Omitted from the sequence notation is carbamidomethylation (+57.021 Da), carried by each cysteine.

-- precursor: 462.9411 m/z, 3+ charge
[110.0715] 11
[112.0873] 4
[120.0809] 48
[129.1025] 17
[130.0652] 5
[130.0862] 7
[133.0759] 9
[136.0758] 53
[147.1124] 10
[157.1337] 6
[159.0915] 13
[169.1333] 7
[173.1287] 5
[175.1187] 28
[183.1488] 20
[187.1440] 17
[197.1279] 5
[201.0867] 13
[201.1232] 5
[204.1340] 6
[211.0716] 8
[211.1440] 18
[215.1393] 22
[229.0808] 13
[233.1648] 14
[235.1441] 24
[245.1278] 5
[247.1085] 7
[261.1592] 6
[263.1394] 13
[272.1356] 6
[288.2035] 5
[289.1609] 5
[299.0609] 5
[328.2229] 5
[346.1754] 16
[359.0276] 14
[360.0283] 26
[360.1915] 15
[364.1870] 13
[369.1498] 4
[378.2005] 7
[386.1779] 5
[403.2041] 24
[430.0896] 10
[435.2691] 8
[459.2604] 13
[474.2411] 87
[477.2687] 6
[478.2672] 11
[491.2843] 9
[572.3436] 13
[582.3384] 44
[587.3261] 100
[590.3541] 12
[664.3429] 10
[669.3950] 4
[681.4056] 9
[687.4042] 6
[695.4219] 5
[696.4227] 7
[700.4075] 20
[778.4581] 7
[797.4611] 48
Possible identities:
- VYTLLPLLANNR | 0.99
Modified residues: none
Molecular formula: C64H107N17O17
Matched intensity: 63%
Protein's organism: Danio rerio
Measured neutral mass: 1385.801 Da
Order not fixed by the main ion series: V1-Y2
Peak labels:
587.33 y5
474.24 y4
136.08 immonium Y
797.46 y7
175.12 y1
235.14 a2
403.20 y3
215.14 internal TL
700.41 y6
183.15 internal LP-CO
211.14 internal LP
187.14 internal TL-CO
346.18 b3-H2O
360.19 internal YTL-H2O
364.19 b3
459.26 b4-H2O
263.14 b2
572.34 b5-H2O
590.35 b5
491.28 internal YTLL
378.20 internal YTL
477.27 b4
687.40 b6
272.14 y2-NH3
289.16 y2
197.13 internal TL-H2O
386.18 y3-NH3
245.13 b2-H2O
328.22 internal TLL
669.40 b6-H2O
112.09 immonium R-NH3

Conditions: This sample is of Danio rerio origin. 25 larval heads lysed in LYSE buffer with beads and sonication; iST kit (PreOmics) digestion; C18 nano-LC (Ultimate 3000 RSLCnano) on Q Exactive, HCD; MaxQuant label-free quantification. The sample: material: larval heads. The digest was prepared with trypsin. Instrument = Q Exactive. The peak lists were processed by MaxQuant, which moves fragments of known charge to their 1+ m/z.